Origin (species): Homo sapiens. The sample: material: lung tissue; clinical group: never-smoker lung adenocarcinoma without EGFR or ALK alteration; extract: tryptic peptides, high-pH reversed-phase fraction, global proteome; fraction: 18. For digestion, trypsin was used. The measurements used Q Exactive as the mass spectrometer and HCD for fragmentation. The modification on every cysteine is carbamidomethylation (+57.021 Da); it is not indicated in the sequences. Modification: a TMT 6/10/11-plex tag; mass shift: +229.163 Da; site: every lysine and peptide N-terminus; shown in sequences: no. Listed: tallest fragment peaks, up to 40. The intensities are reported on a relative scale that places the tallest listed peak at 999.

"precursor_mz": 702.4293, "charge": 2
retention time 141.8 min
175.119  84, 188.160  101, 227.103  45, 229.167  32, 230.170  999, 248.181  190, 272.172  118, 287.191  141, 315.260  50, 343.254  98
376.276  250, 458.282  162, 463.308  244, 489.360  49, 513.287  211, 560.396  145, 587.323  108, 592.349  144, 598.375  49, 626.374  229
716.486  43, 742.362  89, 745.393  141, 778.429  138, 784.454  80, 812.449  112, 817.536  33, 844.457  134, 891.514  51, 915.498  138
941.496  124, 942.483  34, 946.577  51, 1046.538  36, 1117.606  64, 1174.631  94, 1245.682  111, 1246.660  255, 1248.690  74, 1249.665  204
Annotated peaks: 230.170 (whole tag) | 315.260 (a1) | 343.254 (b1) | 376.276 (y1) | 458.282 (b2) | 489.360 (y2) | 560.396 (y3) | 587.323 (b3) | 716.486 (y5) | 745.393 (b5) | 817.536 (y6) | 844.457 (b6) | 915.498 (b7) | 946.577 (y7)
Peptide matches:
- LDETGVALK (0.99)
Modifications: only the fixed ones; Precursor mass error: +0.2 ppm; Share of listed intensity explained: 44%; Backbone bonds with an ion: 8 of 8; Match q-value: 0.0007; Protein's organism: Homo sapiens; Observed mass: 1402.844 Da; Order taken from the database: none